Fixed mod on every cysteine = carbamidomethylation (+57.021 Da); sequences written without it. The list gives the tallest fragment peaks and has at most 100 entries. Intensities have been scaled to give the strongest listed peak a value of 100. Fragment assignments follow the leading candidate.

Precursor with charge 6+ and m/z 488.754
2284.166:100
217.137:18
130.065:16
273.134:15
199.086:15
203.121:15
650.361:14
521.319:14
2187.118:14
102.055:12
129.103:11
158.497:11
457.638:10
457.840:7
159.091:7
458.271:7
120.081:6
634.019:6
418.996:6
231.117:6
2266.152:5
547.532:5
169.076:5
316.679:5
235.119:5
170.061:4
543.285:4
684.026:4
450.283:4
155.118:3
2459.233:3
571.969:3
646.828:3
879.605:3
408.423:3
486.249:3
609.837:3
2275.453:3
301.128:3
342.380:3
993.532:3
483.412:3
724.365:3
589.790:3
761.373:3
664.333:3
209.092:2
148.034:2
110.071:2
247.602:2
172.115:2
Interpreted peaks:
- y3, 450.283
- y4, 521.319
- y5, 650.361
- y8, 993.532
- y17(3+), 684.026
- y18, 2187.118
- y19, 2284.166
- b2, 301.128
- y1-H2O, 129.103
- y5-H2O(2+), 316.679
- y19-H2O, 2266.152
- a2, 273.134
- internal-VM-CO, 203.121
- internal-VM, 231.117
- internal-PH, 235.119
- immonium E, 102.055
- immonium H, 110.071
- immonium F, 120.081
- immonium W, 159.091
Leading candidate: NWVMIPHVTHFDKTDITELEAFRK
ID confidence: good, 90%
Formula: C134H203N35O37S
Monoisotopic mass: 2926.4800 Da
Intensity explained: 60%
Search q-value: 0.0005
Protein match: Dihydrolipoyllysine-residue acetyltransferase component of pyruvate dehydrogenase complex (aceF, P06959)
Location: 419-442
Protein's organism: Escherichia coli
Residues the ladder does not order: N1-W2, V3-I5, V8-I16, T17-L19, F22-K24

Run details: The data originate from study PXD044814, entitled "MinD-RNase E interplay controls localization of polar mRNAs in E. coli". Sample: Escherichia coli. Experimental condition: strain: chi1488 (minicell-producing); material: minicells (cell poles); extract: anti-GFP pull-down of MS2-GFP-bound RNA, on-bead tryptic digest. The protease used was trypsin. The measurements were made on Q Exactive Plus. Charge deconvolution was applied to those fragments whose charge was readable.